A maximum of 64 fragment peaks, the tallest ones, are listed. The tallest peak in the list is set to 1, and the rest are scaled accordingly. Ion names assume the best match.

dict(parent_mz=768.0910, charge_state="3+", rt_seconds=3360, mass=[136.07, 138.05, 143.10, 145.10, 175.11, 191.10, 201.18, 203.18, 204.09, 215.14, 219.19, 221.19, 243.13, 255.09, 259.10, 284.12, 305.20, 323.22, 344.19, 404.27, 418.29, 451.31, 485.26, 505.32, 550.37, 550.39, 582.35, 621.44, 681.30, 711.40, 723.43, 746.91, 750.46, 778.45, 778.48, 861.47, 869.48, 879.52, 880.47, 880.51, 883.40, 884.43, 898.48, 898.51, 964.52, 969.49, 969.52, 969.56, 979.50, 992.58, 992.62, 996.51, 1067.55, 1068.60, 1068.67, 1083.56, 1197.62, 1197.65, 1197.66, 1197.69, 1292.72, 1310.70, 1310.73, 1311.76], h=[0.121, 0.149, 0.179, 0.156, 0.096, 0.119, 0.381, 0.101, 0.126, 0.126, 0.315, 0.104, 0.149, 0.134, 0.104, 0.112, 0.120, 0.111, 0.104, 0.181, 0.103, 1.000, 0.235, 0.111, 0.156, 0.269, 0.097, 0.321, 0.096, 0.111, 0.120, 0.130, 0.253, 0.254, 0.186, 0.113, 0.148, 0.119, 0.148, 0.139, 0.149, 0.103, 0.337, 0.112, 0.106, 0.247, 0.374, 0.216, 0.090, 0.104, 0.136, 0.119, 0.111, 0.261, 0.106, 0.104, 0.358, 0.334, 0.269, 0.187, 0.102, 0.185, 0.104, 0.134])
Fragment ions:
451.31 y1
969.52 b6
1197.62 b8
898.48 b5
550.39 y2
1068.60 b7
750.46 y4
485.26 int. EILE
880.47 b5-H2O
879.52 y5
505.32 b2
992.58 y6
1310.73 b9
1292.72 b9-H2O
Suggested sequence: (itraq8)-VTYTEAVEILEEAVK(itraq8) (99%)
Modifications: an iTRAQ 8-plex tag on the N-terminus and an iTRAQ 8-plex tag on K15
Molecular formula: C90[13C]14H172N22[15N]2O33
Calculated mass: 2301.2929 Da
Error: -18.1 ppm
Bond coverage: 10 of 14
Neutral mass: 2301.251 Da
Order not fixed by the main ion series: V1-T2, Y3-E5, E12-A13

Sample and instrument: The biological source of the sample is Arachis hypogaea. Recorded for this sample: run type: fraction series; material: shell; extract: high-pH reversed-phase peptide fraction; itraq channels: mixed treatment conditions. Proteins were subjected to digestion with trypsin. MS used: TripleTOF 5600.